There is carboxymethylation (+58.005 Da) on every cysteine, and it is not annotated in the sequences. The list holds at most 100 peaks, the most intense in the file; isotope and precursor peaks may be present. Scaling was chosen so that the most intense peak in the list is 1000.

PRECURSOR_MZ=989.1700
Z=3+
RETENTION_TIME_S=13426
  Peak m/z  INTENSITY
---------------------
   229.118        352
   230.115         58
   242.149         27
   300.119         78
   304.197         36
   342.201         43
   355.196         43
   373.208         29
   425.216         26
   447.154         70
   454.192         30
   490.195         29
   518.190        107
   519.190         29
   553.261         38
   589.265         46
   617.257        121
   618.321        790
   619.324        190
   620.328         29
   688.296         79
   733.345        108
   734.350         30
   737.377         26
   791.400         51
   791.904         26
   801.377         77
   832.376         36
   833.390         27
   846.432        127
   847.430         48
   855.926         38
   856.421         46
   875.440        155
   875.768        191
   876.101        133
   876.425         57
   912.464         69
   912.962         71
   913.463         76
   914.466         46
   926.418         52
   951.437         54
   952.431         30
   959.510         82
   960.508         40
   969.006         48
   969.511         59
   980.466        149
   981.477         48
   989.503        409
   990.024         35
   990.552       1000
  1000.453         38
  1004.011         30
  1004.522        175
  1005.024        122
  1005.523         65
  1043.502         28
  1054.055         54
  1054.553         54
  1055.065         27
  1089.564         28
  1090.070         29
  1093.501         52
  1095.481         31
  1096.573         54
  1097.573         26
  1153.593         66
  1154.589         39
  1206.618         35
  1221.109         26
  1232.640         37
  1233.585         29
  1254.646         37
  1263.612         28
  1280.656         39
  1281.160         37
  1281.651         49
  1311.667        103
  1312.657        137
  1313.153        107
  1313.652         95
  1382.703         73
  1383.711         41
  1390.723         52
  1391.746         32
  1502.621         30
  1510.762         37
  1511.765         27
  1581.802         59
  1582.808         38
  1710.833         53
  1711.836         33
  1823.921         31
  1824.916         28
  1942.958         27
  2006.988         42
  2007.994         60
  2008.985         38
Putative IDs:
  DLLPSDM(+15.99)AVALLEAQAGTGHIIDPSTSAR - 0.99
Modifications: oxidation on M7
Calculated mass: 2964.4863 Da
Precursor error: +0.6 ppm
Backbone bonds with an ion: 19 of 28
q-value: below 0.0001
Protein's organism: Callithrix jacchus
Neutral mass: 2964.488 Da
Residues whose order the peaks leave open: D1-L2, P4-M7, P24-R29
Labelled peaks:
mz,ion
618.321,y(6)
733.345,y(7)
846.432,y(8)
959.510,y(9)
1096.573,y(10)
1153.593,y(11)
1254.646,y(12)
1311.667,y(13)
1382.703,y(14)
1510.762,y(15)
1581.802,y(16)
791.400,y(16)²⁺
1710.833,y(17)
855.926,y(17)²⁺
1823.921,y(18)
912.464,y(18)²⁺
969.006,y(19)²⁺
1004.522,y(20)²⁺
1054.055,y(21)²⁺
1089.564,y(22)²⁺
1312.657,y(26)²⁺
875.440,y(26)³⁺
229.118,b(2)
342.201,b(3)
2006.988,b(20)
1004.011,b(20)²⁺
1280.656,y(26)-CH4SO²⁺
1391.746,b(14)-CH4SO
230.115,int(AGT)
242.149,int(AVA)
300.119,int(PSD)
447.154,int(PSDM(+15.99))
518.190,int(PSDM(+15.99)A)
617.257,int(PSDM(+15.99)AV)
519.190,int(PSDM(+15.99)A)+i
619.324,y(6)+i
620.328,y(6)+2i
734.350,y(7)+i
791.904,y(16)²⁺+i
847.430,y(8)+i
856.421,y(17)²⁺+i
875.768,y(26)³⁺+i
876.101,y(26)³⁺+2i
912.962,y(18)²⁺+i
913.463,y(18)²⁺+2i
960.508,y(9)+i
969.511,y(19)²⁺+i
1005.024,y(20)²⁺+i
1005.523,y(20)²⁺+2i
1054.553,y(21)²⁺+i
1090.070,y(22)²⁺+i
1097.573,y(10)+i
1154.589,y(11)+i
1281.160,y(26)-CH4SO²⁺+i
1281.651,y(26)-CH4SO²⁺+2i
1313.153,y(26)²⁺+i
1313.652,y(26)²⁺+2i
1383.711,y(14)+i
1511.765,y(15)+i
1582.808,y(16)+i
1711.836,y(17)+i
1824.916,y(18)+i
2007.994,b(20)+i
2008.985,b(20)+2i

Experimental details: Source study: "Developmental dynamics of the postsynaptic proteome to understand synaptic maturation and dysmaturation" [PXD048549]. Species in the dataset: Callithrix jacchus and Mus musculus. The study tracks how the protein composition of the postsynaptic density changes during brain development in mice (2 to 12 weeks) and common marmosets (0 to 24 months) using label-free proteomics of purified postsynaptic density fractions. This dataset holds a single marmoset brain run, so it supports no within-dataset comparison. Recorded for this sample: health: normal; time: adult; extract: postsynaptic density fraction. Proteins were subjected to digestion with trypsin. Fragmentation was carried out by HCD, with Q Exactive HF-X as the instrument.